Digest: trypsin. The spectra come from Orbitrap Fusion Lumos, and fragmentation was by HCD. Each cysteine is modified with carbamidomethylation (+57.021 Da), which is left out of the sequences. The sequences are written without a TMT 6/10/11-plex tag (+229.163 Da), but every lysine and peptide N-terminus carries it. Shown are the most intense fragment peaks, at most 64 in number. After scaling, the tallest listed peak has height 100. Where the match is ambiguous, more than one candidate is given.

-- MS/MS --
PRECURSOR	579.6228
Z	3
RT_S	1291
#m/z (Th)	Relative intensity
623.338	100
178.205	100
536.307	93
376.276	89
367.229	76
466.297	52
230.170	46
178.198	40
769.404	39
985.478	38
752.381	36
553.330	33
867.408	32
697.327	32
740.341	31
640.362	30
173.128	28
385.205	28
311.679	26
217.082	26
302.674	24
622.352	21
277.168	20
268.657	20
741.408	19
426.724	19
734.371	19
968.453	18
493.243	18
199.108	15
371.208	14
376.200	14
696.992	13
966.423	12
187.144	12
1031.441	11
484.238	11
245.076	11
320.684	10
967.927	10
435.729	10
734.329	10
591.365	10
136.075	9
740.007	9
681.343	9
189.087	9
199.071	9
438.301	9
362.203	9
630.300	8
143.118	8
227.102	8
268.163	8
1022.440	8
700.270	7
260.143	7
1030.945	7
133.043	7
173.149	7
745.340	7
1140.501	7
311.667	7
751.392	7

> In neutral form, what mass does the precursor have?
1735.847 Da [(m/z − 1.00728) × 3].

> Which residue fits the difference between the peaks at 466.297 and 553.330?
The match is serine (S): gap 87.033, residue mass 87.032.

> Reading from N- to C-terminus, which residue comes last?
Lysine (K).

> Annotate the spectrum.
y3 = 623.338, y2 = 536.307, y1 = 376.276, b1 = 367.229, b2 = 466.297, intact tag = 230.170, b5 = 769.404, b7 = 985.478, y4 = 752.381, b3 = 553.330, y5 = 867.408, b4 = 640.362, b5 2+ = 385.205, b4-H2O 2+ = 311.679, internal SE = 217.082, b4-H2O = 622.352, b3 2+ = 277.168, y2 2+ = 268.657, a5 = 741.408, b6-H2O 2+ = 426.724, y4-H2O = 734.371, y6 = 968.453, b7 2+ = 493.243, b5-H2O 2+ = 376.200, b7-H2O 2+ = 484.238, internal DE = 245.076, b4 2+ = 320.684, b6 2+ = 435.729, internal SE-CO = 189.087, internal SE-H2O = 199.071, a2 = 438.301, b3-H2O 2+ = 268.163, y2-NH3 2+ = 260.143, Imm-C(cam) = 133.043, b5-H2O = 751.392

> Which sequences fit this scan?
HVSSETDESCK - 0.99

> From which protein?
Regulation of nuclear pre-mRNA domain-containing protein 1A (Rprd1a, Q8VDS4), residues 91 to 101.

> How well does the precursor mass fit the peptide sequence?
A theoretical m/z of 579.6224 puts the error at +0.8 ppm.